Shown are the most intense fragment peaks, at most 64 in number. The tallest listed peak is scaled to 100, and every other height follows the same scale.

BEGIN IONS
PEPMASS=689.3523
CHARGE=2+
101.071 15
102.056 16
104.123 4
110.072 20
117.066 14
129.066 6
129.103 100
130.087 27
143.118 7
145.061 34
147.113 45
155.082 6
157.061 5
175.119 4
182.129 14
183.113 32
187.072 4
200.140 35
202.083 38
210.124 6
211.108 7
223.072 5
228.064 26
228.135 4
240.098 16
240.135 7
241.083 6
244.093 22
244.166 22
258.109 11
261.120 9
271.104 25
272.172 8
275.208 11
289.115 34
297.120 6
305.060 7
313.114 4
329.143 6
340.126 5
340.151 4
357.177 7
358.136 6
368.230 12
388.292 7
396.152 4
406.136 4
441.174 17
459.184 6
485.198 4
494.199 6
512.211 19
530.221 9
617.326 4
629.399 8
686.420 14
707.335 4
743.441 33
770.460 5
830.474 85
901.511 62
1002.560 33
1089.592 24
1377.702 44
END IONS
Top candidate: SGGSSTASGGPGSLKK - very strong
PTMs: none; Molecular formula: C55H96N18O23; Calculated monoisotopic mass: 1376.6896 Da; Precursor error: +0.3 ppm; Matched intensity: 62%; Cleavages seen: 12 of 15; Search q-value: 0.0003; Precursor neutral mass: 1376.690 Da; Stretches of unproven order: S1-G2, P11-S13
Explained peaks:
* 147.113 = y1 +K
* 275.208 = y2 +K
* 388.292 = y3 +L
* 629.399 = y6 +PGS
* 686.420 = y7 +G
* 743.441 = y8 +G
* 830.474 = y9 +S
* 901.511 = y10 +A
* 1002.560 = y11 +T
* 1089.592 = y12 +S
* 617.326 = y14++ +GS
* 145.061 = b2 +SG
* 202.083 = b3 +G
* 289.115 = b4 +S
* 129.103 = y1-H2O
* 130.087 = y1-NH3
* 271.104 = b4-H2O
* 358.136 = b5-H2O
* 459.184 = b6-H2O
* 530.221 = b7-H2O
* 117.066 = a2
* 261.120 = a4
* 1377.702 = prec
* 155.082 = int GP

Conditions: The biological material was derived from Mus musculus. Digestion enzyme: trypsin. For these measurements the instrument was Q Exactive HF. Where isotope peaks gave a fragment's charge, it was converted to its singly charged m/z.